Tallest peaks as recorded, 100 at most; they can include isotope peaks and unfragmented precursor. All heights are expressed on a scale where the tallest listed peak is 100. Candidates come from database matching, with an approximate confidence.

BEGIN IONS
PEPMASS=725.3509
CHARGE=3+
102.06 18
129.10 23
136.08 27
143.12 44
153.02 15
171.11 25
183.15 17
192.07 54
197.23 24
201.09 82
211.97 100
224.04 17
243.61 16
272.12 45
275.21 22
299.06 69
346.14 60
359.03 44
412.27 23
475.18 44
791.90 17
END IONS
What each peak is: 275.21 -> y(2), 412.27 -> y(3), 346.14 -> b(3), 475.18 -> b(4), 129.10 -> y(1)-H2O, 272.12 -> int(AEA), 102.06 -> Imm-E, 136.08 -> Imm-Y
Top candidate: (-17.03)-QYAEAVGLDADQLFEEHKK [60%]
Neutral mass: 2173.031 Da

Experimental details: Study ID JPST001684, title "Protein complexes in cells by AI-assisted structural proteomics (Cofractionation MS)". The sample was obtained from Bacillus subtilis subsp. subtilis str. 168. Conditions of this sample: strain: 168. Enzyme: trypsin. MS/MS acquired on Q Exactive.